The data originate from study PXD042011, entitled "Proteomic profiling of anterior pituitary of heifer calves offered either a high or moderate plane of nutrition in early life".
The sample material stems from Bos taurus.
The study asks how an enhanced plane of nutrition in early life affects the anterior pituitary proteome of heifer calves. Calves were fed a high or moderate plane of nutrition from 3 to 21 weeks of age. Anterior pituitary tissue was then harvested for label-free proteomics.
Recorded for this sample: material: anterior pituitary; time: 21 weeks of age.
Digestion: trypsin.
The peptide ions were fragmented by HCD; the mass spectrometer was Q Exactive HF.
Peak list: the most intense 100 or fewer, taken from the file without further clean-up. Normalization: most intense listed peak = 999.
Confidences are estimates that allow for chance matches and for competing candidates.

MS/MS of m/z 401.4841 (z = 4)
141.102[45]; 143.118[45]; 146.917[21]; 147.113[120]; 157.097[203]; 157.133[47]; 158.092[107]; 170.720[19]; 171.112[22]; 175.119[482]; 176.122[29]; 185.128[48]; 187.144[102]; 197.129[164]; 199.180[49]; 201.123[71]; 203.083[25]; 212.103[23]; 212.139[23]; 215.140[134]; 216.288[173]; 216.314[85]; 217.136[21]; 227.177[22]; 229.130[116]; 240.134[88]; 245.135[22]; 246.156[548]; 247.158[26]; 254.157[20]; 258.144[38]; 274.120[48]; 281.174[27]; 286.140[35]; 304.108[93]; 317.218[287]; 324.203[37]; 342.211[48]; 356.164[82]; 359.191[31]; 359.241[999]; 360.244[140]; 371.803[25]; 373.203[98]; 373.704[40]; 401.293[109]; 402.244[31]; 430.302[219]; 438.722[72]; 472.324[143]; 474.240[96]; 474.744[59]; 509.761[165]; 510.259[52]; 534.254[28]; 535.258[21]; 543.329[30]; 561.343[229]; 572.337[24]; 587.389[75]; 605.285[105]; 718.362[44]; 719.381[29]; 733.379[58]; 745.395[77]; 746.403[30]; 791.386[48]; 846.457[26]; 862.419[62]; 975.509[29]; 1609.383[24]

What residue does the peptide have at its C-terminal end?
Arginine (R)

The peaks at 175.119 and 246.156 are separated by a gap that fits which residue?
The gap comes to 71.037. The residue that fits is alanine (A), residue mass 71.037.

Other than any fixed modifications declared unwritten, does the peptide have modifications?
None to report.

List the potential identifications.
GVEKPPHMAALILAR
Match confidence: near certain, 99%

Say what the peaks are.
175.119 y1, 246.156 y2, 359.241 y3, 472.324 y4, 157.097 b2, 286.140 b3, 745.395 b7, 373.203 b7^2, 438.722 b8^2, 474.240 b9^2, 509.761 b10^2, 158.092 y1-17, 229.130 y2-17, 342.211 y3-17, 258.144 a3, 157.133 AL-28 internal, 185.128 AL internal, 199.180 LI-28 internal, 203.083 MA internal, 227.177 LI internal, 274.120 MAA internal, 605.285 PPHMAA internal, 176.122 y1+i, 247.158 y2+i, 360.244 y3+i, 373.704 b7^2+i, 474.744 b9^2+i, 510.259 b10^2+i, 746.403 b7+i

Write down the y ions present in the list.
y1, y2, y3 and y4.